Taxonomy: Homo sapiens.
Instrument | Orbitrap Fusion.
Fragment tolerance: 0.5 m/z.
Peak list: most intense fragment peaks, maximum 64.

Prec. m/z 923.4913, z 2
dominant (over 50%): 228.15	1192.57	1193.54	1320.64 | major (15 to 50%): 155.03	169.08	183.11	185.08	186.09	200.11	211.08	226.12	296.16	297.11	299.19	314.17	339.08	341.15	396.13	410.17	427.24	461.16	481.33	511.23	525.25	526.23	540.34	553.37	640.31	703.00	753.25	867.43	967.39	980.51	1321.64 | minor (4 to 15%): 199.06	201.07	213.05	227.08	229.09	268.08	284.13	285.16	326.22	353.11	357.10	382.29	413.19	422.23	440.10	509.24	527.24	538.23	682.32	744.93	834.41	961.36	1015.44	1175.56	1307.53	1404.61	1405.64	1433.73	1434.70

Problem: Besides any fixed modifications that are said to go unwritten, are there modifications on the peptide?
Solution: Reportable modification: yes; a heavy SILAC label on K18.

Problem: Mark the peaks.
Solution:
155.03  y1 +K[Label:13C(6)15N(2)]
226.12  y2 +A
341.15  y3 +D
511.23  y5 +GL
640.31  y6 +E
753.25  y7 +I
867.43  y8 +N
980.51  y9 +I
1192.57  y11 +PD
1320.64  y13 +GA
1433.73  y14 +L
228.15  b2 +VQ
299.19  b3 +A
413.19  b4 +N
526.23  b5 +L
1175.56  y11-NH3
211.08  b2-NH3
396.13  b4-NH3
509.24  b5-NH3
200.11  a2
527.24  b5+i
1193.54  y11+i
1321.64  y13+i
1434.70  y14+i

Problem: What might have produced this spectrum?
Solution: VQANLGAPDINIEGLDAK[Label:13C(6)15N(2)]
ID confidence: very strong, 99%
Other possibilities: none in contention

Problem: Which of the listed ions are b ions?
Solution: b2, b3, b4 and b5.